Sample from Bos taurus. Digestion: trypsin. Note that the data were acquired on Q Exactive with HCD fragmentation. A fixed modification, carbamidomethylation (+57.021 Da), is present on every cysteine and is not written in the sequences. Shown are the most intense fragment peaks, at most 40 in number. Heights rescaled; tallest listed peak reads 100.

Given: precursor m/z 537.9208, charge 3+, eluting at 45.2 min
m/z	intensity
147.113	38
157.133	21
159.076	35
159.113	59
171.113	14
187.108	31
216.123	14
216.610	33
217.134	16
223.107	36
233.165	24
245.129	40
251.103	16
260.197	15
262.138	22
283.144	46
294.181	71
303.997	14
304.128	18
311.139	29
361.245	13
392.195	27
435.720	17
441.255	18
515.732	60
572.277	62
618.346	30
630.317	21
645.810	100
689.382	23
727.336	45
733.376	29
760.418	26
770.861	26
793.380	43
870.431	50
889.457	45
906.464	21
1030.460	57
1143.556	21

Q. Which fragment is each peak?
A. 645.810 is y10^2+, 572.277 is y9^2+, 515.732 is y8^2+, 1030.460 is y8, 870.431 is y7, 283.144 is YF-28 internal, 727.336 is y11^2+, 147.113 is y1, 223.107 is SY-28 internal, 159.076 is b2, 618.346 is y5, 311.139 is YF internal, 733.376 is y6, 770.861 is y12^2+, 1143.556 is y9, 304.128 is b3-18, 435.720 is y7^2+, 251.103 is SY internal, 260.197 is y2, 361.245 is y3

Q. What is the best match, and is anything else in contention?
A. ASYFICHDQETIK
How sure: 99%